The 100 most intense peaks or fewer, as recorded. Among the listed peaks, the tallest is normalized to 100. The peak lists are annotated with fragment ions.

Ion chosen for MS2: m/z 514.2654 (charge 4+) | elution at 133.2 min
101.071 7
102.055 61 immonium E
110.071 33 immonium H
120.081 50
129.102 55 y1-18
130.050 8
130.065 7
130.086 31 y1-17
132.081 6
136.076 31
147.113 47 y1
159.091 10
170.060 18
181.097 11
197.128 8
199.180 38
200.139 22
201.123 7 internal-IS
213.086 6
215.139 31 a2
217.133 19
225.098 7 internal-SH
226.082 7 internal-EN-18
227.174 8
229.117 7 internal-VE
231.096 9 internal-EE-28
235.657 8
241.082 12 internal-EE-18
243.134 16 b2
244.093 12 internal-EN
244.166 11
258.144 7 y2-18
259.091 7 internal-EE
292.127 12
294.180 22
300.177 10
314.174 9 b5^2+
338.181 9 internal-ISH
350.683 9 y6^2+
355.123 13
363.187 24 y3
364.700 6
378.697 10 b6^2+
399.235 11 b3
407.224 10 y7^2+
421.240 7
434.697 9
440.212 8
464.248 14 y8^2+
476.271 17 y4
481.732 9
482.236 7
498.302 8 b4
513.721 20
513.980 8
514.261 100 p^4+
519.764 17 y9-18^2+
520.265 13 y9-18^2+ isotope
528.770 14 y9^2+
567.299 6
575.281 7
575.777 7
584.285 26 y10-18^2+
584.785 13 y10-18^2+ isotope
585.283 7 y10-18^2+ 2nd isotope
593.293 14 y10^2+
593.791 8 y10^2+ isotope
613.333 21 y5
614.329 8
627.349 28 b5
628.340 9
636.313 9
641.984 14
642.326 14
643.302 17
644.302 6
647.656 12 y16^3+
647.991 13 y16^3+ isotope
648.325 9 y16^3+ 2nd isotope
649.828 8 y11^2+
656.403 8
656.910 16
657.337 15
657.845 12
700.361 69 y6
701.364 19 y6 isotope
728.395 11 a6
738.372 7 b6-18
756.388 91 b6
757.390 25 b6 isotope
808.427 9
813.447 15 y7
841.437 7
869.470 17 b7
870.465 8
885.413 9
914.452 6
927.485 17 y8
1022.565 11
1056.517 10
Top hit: LERVEELEENISHLSEK
Estimated confidence: 99%
Chemical formula: C87H144N24O33; Calculated mass: 2053.0328 Da; Bond coverage: 15 of 16; From protein: Formin-like protein 2 (FMNL2, Q96PY5); Protein positions: 392-408; Species: Homo sapiens; Cleavage: one end was not made by the enzyme

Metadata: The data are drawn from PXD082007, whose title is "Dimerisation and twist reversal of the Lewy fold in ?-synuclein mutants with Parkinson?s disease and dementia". The analysed material came from Homo sapiens. Experimental condition: material: brain; extract: sarkosyl-insoluble fraction; clinical group: Parkinson's disease; method: label-free LC-MS/MS, Q Exactive Plus. The protein sample was treated with trypsin for digestion. The technique used to fragment the peptides was HCD.